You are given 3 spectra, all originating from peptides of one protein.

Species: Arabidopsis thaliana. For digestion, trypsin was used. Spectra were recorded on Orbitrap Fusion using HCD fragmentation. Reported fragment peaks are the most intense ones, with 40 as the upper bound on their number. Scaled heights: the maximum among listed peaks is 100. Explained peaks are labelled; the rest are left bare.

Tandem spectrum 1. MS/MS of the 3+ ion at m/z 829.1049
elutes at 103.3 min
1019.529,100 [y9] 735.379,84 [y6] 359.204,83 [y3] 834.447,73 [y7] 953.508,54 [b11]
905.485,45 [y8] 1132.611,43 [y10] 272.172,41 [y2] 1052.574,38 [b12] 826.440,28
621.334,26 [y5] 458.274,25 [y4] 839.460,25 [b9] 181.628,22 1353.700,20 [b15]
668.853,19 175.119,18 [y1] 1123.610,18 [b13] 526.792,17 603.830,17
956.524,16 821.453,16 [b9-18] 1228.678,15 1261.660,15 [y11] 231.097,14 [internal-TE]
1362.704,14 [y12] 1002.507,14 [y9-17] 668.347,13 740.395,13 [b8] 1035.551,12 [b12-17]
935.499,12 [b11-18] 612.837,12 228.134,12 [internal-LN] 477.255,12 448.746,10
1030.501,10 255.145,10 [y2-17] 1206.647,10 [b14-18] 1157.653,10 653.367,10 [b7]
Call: APLGSLNSVGGVATEINAVNYVSPR 95%

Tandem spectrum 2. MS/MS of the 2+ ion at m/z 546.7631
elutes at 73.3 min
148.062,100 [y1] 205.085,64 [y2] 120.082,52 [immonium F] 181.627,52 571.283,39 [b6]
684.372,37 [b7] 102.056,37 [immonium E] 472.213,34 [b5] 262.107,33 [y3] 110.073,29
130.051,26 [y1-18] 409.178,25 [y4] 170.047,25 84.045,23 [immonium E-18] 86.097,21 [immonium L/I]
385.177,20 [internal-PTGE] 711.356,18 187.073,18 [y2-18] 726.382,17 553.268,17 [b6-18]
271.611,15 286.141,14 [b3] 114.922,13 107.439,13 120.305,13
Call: SPTGEVIFGGE 99%

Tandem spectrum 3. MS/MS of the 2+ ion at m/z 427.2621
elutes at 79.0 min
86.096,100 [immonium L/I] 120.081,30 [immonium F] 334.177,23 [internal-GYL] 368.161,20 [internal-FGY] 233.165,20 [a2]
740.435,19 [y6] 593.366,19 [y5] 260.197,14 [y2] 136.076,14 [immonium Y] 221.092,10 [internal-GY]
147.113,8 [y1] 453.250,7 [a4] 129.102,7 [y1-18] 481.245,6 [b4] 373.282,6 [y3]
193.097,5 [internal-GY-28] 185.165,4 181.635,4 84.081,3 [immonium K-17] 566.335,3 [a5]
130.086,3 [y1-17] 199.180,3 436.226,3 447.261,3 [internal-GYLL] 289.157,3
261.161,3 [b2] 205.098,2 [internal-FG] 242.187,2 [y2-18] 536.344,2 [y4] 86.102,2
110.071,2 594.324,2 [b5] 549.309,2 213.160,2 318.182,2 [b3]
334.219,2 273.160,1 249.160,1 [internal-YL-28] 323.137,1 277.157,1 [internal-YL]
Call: IFGYLLK 99%

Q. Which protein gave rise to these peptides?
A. Photosystem II CP43 reaction center protein (psbC, P56778).

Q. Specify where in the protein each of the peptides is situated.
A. IFGYLLK (209-215), SPTGEVIFGGE (344-354), APLGSLNSVGGVATEINAVNYVSPR (399-423).

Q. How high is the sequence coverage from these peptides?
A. Covered: 43 of 473 residues = 9%.